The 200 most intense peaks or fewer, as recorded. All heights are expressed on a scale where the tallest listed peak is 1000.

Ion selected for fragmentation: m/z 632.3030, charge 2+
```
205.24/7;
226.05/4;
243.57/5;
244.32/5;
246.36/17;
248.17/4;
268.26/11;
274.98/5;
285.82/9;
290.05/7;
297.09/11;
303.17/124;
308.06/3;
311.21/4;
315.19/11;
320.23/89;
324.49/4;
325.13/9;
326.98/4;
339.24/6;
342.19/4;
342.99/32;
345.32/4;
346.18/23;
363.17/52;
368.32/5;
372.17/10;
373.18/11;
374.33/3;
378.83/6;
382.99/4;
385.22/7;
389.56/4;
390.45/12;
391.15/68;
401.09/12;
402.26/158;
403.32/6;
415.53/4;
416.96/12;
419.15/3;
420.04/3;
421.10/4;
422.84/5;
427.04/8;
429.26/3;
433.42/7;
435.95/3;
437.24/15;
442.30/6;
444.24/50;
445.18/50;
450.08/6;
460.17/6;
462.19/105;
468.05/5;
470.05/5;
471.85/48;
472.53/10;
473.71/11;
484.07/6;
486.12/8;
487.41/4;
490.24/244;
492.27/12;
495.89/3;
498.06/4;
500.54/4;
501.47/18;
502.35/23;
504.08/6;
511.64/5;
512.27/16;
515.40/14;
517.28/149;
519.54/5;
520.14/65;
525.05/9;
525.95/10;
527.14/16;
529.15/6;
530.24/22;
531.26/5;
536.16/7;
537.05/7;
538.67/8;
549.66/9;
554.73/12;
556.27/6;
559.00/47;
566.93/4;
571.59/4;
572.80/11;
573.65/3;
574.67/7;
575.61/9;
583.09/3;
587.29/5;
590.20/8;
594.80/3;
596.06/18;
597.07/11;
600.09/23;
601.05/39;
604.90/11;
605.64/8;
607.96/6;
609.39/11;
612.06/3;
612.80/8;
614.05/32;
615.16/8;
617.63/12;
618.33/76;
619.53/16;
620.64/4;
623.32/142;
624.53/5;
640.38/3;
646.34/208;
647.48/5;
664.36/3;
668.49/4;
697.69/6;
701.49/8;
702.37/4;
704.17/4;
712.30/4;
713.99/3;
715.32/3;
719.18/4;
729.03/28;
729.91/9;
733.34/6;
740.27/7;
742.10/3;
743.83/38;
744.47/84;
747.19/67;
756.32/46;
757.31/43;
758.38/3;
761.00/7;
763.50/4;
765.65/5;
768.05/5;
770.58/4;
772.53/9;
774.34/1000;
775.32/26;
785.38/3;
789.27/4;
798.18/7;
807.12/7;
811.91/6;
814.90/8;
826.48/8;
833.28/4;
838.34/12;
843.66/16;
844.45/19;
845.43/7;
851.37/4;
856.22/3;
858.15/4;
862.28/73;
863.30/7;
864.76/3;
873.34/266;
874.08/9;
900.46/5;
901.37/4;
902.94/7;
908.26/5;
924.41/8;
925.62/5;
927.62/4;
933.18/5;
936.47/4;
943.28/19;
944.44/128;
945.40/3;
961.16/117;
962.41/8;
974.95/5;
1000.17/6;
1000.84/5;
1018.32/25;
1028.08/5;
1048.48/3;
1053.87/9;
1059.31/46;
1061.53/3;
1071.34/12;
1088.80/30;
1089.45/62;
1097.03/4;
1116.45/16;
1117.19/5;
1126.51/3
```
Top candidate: FGDAVQEDVGAR
Certainty: 99%
PTMs: none; Elemental formula: C53H82N16O20; Explained intensity: 63%; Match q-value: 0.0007; Organism: Oryza sativa; Observed mass: 1262.591 Da
Assignments:
y3: 303.17
b3: 320.23
a4: 363.17
b4: 391.15
y4: 402.26
y4 isotope: 403.32
a5: 462.19
b5: 490.24
y5: 517.28
y10++: 530.24
y11++: 559.00
b6: 618.33
precursor-H2O++: 623.32
y6: 646.34
y6 isotope: 647.48
b7: 747.19
y7-H2O: 756.32
y7: 774.34
y7 isotope: 775.32
b8: 862.28
b8 isotope: 863.30
y8: 873.34
y9: 944.44
y9 isotope: 945.40
b10: 1018.32
b11: 1089.45

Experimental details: Organism: Oryza sativa. Conditions of this sample: material: undifferentiated cultured cells; extract: tryptic digest; fraction: SCX flow-through. Cleaved with trypsin. Tandem mass spectra were obtained on LTQ Orbitrap by means of CID fragmentation. Low-resolution MS/MS; allow 0.5 m/z on fragment masses.